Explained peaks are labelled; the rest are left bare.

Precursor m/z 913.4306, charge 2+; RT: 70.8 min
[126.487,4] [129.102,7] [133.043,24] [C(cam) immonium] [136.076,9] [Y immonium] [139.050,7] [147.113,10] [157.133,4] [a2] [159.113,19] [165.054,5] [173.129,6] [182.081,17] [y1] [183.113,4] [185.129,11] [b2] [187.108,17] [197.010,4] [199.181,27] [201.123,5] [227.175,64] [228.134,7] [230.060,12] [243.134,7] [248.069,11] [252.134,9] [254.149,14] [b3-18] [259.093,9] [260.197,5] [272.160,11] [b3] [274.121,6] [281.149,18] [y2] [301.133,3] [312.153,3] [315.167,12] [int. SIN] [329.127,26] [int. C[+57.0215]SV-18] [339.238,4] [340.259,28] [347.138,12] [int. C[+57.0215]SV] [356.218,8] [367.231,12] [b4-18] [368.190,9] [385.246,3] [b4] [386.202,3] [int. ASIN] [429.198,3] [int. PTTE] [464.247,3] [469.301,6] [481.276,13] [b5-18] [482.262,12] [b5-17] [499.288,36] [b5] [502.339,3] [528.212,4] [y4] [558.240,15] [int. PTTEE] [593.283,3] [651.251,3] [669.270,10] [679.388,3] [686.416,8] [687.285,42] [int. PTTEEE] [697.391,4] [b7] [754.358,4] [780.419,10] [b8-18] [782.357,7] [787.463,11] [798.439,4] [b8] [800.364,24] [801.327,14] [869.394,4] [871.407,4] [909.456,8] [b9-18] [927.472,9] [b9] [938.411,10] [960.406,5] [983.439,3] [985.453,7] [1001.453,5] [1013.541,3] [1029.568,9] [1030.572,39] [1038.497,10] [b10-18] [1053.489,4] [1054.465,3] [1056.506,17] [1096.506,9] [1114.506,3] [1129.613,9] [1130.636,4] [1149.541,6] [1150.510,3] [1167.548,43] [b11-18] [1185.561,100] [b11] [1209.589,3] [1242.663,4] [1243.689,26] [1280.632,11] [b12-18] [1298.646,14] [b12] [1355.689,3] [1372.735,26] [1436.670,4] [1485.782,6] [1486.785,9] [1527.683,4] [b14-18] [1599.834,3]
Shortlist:
1. LASINPTTEEEIC[+57.0215]SVY 99%
Chemical formula: C78H124N18O30S | Precursor error: +0.8 ppm | Bonds covered: 11 of 15 | From protein: aldehyde dehydrogenase (NAD(+)) (SMACR_06449, A0A8S8ZH80) | Species: Sordaria macrospora | Specificity: one end was not made by the enzyme | Residues whose order the peaks leave open: L1-A2, P6-T7, C13-S14

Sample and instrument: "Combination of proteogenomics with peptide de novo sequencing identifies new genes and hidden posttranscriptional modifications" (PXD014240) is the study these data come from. The sample was taken from Sordaria macrospora. Sample details: strain: R19027 (wild type); genotype: wild type; genome: PRJNA391581; material: mycelium; time: 7 days; medium: BMM liquid medium; method: trypsin digestion, pH 8. Protease for the digest: trypsin.